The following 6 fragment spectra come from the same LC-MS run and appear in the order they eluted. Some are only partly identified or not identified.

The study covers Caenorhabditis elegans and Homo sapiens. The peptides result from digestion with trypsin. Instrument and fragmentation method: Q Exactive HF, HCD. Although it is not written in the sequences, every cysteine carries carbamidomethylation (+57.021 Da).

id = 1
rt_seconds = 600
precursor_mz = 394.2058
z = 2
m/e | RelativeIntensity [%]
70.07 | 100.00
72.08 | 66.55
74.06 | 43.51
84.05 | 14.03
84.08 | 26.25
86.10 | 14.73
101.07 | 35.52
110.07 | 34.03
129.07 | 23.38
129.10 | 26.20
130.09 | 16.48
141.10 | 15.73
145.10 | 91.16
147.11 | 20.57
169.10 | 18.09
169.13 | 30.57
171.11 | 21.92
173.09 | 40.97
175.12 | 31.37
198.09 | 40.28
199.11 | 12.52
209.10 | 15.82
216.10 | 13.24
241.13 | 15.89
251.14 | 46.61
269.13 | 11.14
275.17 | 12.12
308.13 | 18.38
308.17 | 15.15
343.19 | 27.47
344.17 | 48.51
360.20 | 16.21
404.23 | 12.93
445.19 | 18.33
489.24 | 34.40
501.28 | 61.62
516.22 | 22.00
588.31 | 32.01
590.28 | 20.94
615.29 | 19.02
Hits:
  QSAPASAR (more likely than not, 65%)
Fragment matches: 70.07 [imm P], 501.28 [y(5)], 251.14 [y(5) 2+], 198.09 [b(2)-H2O], 101.07 [a(1)], 175.12 [y(1)], 84.05 [imm Q-NH3], 216.10 [b(2)], 404.23 [y(4)], 269.13 [b(3)-H2O]

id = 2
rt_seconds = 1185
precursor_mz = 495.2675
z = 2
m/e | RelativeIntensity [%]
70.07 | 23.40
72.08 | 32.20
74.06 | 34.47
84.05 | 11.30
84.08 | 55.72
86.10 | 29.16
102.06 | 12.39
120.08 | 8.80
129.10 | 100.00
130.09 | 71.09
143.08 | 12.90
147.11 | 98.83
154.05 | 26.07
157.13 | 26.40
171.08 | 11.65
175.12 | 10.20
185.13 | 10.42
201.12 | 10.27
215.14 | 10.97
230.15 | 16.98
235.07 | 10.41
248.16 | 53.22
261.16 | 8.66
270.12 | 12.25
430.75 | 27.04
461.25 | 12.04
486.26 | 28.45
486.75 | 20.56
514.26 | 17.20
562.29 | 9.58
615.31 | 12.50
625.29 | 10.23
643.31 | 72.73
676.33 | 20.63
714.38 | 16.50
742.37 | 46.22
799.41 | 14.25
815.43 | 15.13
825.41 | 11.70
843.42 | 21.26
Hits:
  ELRDEVTK (highly likely, 90%)
Fragment matches: 129.10 [y(1)-H2O], 147.11 [y(1)], 643.31 [b(5)], 130.09 [y(1)-NH3], 84.08 [imm K-NH3], 248.16 [y(2)], 742.37 [b(6)], 74.06 [imm T], 72.08 [imm V], 86.10 [imm L/I], 486.26 [prec-H2O 2+], 430.75 [y(7) 2+], 843.42 [b(7)], 514.26 [b(4)], 230.15 [y(2)-H2O], 714.38 [a(6)], 815.43 [a(7)], 615.31 [a(5)], 102.06 [a(1)], 825.41 [b(7)-H2O], 84.05 [imm E-H2O], 215.14 [a(2)], 201.12 [VT internal], 625.29 [b(5)-H2O]

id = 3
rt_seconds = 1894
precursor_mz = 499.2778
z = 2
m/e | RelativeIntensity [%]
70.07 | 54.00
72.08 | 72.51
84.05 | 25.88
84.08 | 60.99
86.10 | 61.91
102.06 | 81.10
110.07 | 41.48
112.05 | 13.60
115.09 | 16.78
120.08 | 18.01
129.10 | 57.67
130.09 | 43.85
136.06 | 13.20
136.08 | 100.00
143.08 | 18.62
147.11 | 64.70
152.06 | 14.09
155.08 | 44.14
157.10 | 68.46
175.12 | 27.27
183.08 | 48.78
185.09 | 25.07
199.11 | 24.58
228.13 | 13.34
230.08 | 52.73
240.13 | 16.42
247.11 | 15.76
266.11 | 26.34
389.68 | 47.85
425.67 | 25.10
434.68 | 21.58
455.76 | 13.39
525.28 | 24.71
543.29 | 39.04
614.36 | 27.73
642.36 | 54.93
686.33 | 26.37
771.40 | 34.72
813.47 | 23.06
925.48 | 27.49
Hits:
  SPPSHVFVK (about even, 50%)
Fragment matches: 72.08 [imm V], 157.10 [a(2)], 147.11 [y(1)], 84.08 [imm K-NH3], 129.10 [y(1)-H2O], 70.07 [imm P], 130.09 [y(1)-NH3], 110.07 [imm H], 185.09 [b(2)], 813.47 [y(7)], 120.08 [imm F], 455.76 [y(8) 2+]

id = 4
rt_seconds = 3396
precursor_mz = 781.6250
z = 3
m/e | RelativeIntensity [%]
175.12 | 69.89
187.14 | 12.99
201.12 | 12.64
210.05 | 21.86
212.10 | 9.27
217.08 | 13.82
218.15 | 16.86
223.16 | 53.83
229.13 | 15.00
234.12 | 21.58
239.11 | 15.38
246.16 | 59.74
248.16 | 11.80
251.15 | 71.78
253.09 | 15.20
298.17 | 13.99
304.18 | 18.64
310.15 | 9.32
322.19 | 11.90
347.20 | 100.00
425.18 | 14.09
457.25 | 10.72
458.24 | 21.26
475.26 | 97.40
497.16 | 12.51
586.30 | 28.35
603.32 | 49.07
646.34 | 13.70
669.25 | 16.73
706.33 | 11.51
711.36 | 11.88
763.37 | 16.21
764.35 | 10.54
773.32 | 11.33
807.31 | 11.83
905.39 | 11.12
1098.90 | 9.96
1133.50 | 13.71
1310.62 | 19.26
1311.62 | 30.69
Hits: no reliable match

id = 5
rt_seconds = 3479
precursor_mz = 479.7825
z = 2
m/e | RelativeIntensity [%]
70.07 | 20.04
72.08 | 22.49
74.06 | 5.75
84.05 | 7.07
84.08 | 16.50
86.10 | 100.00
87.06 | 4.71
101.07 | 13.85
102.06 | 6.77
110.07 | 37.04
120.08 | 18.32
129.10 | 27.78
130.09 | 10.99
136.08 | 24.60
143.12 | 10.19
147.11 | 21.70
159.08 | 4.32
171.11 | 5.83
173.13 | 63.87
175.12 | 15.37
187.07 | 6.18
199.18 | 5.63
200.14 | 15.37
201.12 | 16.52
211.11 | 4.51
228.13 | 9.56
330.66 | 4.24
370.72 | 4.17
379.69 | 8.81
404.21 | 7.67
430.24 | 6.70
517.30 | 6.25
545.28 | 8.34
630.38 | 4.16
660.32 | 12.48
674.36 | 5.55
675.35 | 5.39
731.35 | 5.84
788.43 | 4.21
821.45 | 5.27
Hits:
  KEALLQEK (about even, 40%)
  KEAILQEK (about even, 40%)
The sequence fits with Ile and with Leu.
Fragment matches for the first candidate: 86.10 [imm L/I], 129.10 [y(1)-H2O], 147.11 [y(1)], 84.08 [imm K-NH3], 101.07 [imm Q], 130.09 [y(1)-NH3], 404.21 [y(3)], 84.05 [imm E-H2O], 102.06 [imm E], 517.30 [y(4)], 630.38 [y(5)]

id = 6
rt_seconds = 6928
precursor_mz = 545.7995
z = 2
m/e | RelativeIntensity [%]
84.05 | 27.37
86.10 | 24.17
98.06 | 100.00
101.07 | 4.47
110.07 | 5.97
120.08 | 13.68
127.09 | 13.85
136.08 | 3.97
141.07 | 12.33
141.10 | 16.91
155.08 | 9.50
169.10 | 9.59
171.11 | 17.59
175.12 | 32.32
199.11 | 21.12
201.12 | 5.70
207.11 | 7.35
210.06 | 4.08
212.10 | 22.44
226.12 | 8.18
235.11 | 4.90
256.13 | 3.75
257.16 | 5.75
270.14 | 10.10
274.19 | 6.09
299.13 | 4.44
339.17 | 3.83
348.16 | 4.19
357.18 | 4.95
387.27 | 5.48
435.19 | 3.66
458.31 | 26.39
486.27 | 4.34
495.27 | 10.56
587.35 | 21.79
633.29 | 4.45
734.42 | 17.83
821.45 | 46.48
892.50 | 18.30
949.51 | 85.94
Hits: no peptide assigned